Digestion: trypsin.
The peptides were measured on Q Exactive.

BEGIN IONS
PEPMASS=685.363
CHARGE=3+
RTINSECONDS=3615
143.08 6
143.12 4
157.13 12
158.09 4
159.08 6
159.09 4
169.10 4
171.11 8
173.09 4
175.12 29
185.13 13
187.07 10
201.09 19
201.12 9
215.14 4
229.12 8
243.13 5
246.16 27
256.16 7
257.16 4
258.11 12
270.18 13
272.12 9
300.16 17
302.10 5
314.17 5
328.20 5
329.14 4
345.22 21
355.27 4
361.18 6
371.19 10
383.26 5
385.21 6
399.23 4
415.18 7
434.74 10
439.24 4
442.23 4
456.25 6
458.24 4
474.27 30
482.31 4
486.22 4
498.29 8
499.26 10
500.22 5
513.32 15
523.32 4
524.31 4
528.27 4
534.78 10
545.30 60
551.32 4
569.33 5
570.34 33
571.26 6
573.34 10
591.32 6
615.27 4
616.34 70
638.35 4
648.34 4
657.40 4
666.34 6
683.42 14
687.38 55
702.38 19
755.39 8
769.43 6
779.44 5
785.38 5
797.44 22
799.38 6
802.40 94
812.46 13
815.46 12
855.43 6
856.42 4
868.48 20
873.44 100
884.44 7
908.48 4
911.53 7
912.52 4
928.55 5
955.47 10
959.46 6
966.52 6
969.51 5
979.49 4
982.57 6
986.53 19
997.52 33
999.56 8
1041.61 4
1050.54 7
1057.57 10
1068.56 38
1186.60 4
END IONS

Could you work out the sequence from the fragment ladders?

Neutral mass 2053.067 Da (precursor m/z 685.363, 3+).

y series, C-terminal end first, starting from the mass of water plus a proton (19.018):
y1 175.12: +156.10 = R
y2 246.16: +71.04 = A
y3 345.22: +99.06 = V
y4 474.27: +129.05 = E
y5 545.30: +71.03 = A
y6 616.34: +71.04 = A
y7 687.38: +71.04 = A
y8 802.40: +115.02 = D
y9 873.44: +71.04 = A
y10 986.53: +113.09 = L/I
y11 1057.57: +71.04 = A
y12 1186.60: +129.03 = E
Whole peptide (MH+) minus the last y ion: 867.47 = a stretch that the mass alone does not identify

The b series goes from the N-terminus, and its starting value is a proton (1.007):
b2 171.11: +170.10 = a gap, perhaps A + V, or G + L/I
b3 270.18: +99.07 = V
b4 383.26: +113.08 = L/I
b5 498.29: +115.03 = D
b6 569.33: +71.04 = A
b8 797.44: +228.11 = a gap, perhaps D + L/I, or E + V, or M + P
b9 868.48: +71.04 = A
b10 997.52: +129.04 = E
b11 1068.56: +71.04 = A

The steps fix <gap 170.10>VLDA<gap 228.11>AEALADAAAEVAR, where a mass stands for residues that they leave open. L is written for L/I.

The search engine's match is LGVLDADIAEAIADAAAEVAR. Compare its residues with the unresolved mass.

Gap 170.10 -> LG (170.106)
Gap 228.11 -> DI (228.111)
The whole peptide comes to 2053.069 Da, against 2053.067 measured.

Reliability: 99%
Annotated peaks: 143.08 -> int AA | 143.12 -> a2 | 157.13 -> int IA-CO | 158.09 -> y1-NH3 | 159.08 -> int DA-CO | 171.11 -> b2 | 173.09 -> int AE-CO | 175.12 -> y1 | 185.13 -> int IA | 187.07 -> int DA | 201.09 -> int AE | 201.12 -> int LD-CO | 229.12 -> int LD | 246.16 -> y2 | 256.16 -> int AIA | 258.11 -> int ADA | 270.18 -> b3 | 272.12 -> int AEA | 300.16 -> int LDA | 302.10 -> int DAD | 314.17 -> int IAE | 328.20 -> y3-NH3 | 329.14 -> int ADAA | 345.22 -> y3 | 355.27 -> a4 | 371.19 -> int ADIA | 383.26 -> b4 | 385.21 -> int GVLD | 399.23 -> int VLDA | 415.18 -> int LDAD | 474.27 -> y4 | 498.29 -> b5 | 545.30 -> y5 | 551.32 -> b6-H2O | 569.33 -> b6 | 616.34 -> y6 | 666.34 -> b7-H2O | 687.38 -> y7 | 785.38 -> y8-NH3 | 797.44 -> b8 | 802.40 -> y8 | 855.43 -> y9-H2O | 856.42 -> y9-NH3 | 868.48 -> b9 | 873.44 -> y9 | 884.44 -> y18-NH3++ | 969.51 -> y10-NH3 | 986.53 -> y10 | 997.52 -> b10 | 1050.54 -> b11-H2O | 1057.57 -> y11 | 1068.56 -> b11 | 1186.60 -> y12